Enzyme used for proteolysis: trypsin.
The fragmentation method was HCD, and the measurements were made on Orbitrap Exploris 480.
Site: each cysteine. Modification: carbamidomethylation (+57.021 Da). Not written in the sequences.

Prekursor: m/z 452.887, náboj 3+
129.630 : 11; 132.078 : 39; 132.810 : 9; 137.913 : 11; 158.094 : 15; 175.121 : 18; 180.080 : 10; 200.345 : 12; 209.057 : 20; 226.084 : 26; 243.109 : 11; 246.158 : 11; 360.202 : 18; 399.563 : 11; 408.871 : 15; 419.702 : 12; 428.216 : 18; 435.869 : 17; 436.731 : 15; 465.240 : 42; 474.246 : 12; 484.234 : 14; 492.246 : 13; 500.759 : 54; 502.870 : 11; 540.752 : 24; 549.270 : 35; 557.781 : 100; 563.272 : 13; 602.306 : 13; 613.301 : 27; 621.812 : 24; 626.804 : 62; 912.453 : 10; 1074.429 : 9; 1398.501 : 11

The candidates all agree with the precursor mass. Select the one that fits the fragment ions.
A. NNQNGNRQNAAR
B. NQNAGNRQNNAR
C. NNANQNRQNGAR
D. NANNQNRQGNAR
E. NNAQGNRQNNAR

(B)
Per candidate, the matched b and y ions number 4 for A, 11 for B, 3 for C, 4 for D and 8 for E.

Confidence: high, 99%
Peak annotations:
* 158.09 = y1-NH3
* 175.12 = y1
* 226.08 = b2-NH3
* 243.11 = b2
* 246.16 = y2
* 360.20 = y3
* 428.22 = y7-NH3++
* 436.73 = y7++
* 465.24 = y8++
* 474.25 = y4
* 492.25 = y9-NH3++
* 500.76 = y9++
* 549.27 = y10-NH3++
* 557.78 = y10++
* 602.31 = y5
* 613.30 = y11-NH3++
* 621.81 = y11++
* 912.45 = y8-NH3